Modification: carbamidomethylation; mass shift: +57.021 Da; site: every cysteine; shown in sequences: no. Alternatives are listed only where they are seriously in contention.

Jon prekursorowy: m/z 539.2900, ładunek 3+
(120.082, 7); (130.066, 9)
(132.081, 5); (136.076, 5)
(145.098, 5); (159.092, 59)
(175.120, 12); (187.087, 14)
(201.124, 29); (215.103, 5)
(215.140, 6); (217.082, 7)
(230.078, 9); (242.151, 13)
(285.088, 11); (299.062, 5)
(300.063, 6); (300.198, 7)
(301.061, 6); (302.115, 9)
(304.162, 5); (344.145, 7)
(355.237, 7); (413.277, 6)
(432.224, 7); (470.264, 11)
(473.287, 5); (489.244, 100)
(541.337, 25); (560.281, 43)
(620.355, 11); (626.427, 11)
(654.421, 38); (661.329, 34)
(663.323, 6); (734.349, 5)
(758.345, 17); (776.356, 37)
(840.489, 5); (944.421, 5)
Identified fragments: 175.120 y1; 304.162 y2; 432.224 y3; 489.244 y4; 560.281 y5; 661.329 y6; 776.356 y7; 215.140 b2; 758.345 y7-H2O; 944.421 y8-H2O; 217.082 int DT; 302.115 int WD; 159.092 imm. W
Best candidate: TIGLRLWDTAGQER 99%
Mods: none
Elemental formula: C70H114N22O22
Calculated monoisotopic mass: 1614.8478 Da
Precursor mass error: +0.2 ppm
Cleavages seen: 8 of 13
Precursor neutral mass: 1614.848 Da
Order not fixed by the main ion series: T1-I2, G3-W7

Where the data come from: The sample comes from Homo sapiens. Peptide fragmentation: HCD.